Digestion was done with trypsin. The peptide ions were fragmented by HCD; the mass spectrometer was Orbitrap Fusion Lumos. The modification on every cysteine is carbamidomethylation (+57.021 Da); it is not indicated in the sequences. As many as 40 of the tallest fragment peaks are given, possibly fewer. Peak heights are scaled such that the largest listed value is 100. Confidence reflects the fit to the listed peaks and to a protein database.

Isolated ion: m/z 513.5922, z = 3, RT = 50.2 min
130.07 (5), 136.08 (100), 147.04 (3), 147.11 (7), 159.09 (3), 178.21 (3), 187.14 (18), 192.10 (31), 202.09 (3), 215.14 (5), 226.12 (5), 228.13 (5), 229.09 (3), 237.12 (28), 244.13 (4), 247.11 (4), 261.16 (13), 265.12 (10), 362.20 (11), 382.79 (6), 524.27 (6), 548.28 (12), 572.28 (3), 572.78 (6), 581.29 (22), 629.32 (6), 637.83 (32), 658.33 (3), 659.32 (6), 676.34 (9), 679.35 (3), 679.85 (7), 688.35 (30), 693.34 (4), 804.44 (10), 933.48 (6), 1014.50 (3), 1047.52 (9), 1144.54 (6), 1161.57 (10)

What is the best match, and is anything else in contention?
YTLNNEKQWTNK - 0.99

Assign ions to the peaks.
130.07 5 none
136.08 100 Imm-Y
147.04 3 none
147.11 7 y1
159.09 3 Imm-W
178.21 3 none
187.14 18 internal TL-CO
192.10 31 none
202.09 3 none
215.14 5 internal TL
226.12 5 none
228.13 5 internal LN
229.09 3 internal NN
237.12 28 a2
244.13 4 y2-NH3
247.11 4 b2-H2O
261.16 13 y2
265.12 10 b2
362.20 11 y3
382.79 6 none
524.27 6 y8^2+
548.28 12 y4
572.28 3 none
572.78 6 y9-NH3^2+
581.29 22 y9^2+
629.32 6 y10-NH3^2+
637.83 32 y10^2+
658.33 3 y5-H2O
659.32 6 y5-NH3
676.34 9 y5
679.35 3 y11-H2O^2+
679.85 7 y11-NH3^2+
688.35 30 y11^2+
693.34 4 none
804.44 10 y6
933.48 6 y7
1014.50 3 none
1047.52 9 y8
1144.54 6 y9-NH3
1161.57 10 y9